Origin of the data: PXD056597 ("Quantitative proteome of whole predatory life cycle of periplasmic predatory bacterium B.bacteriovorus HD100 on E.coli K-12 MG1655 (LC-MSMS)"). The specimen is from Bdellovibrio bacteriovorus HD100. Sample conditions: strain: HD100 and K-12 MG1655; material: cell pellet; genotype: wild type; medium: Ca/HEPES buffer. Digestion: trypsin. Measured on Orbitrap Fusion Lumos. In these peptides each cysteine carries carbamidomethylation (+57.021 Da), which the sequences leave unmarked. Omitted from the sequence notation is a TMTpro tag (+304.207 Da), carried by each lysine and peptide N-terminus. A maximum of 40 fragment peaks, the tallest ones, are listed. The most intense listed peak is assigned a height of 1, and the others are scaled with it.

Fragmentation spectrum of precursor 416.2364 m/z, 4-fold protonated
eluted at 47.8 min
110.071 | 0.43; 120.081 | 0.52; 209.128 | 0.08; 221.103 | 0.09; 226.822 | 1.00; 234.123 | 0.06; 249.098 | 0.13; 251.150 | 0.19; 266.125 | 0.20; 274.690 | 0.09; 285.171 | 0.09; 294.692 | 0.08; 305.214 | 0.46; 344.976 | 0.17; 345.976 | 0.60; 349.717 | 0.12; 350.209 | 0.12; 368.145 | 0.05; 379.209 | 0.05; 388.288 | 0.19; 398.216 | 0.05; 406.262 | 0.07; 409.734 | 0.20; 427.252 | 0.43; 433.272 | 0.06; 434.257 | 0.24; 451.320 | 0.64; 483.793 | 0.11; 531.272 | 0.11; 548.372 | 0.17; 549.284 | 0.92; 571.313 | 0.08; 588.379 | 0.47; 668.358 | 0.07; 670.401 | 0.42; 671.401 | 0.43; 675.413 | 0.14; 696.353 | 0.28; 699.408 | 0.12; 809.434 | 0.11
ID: EDFLHQHK 0.99
PTMs: only the fixed ones; Elemental formula: C63[13C]14H118N16[15N]4O20; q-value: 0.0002; From protein: Chloride channel protein (eriC, Q6MM31); Protein's organism: Bdellovibrio bacteriovorus
What each peak is:
- 110.07: imm. H
- 120.08: imm. F
- 251.15: int(LH)
- 266.13: int(HQ)
- 285.17: y4+++
- 294.69: y2++
- 305.21: tag ion
- 350.21: y3-NH3++
- 379.21: int(LHQ)
- 398.22: int(FLH)
- 406.26: a1+
- 427.25: y4++
- 434.26: b1+
- 451.32: y1+
- 483.79: y5++
- 531.27: b2-H2O+
- 549.28: b2+
- 588.38: y2+
- 668.36: a3+
- 696.35: b3+
- 699.41: y3-NH3+
- 809.43: b4+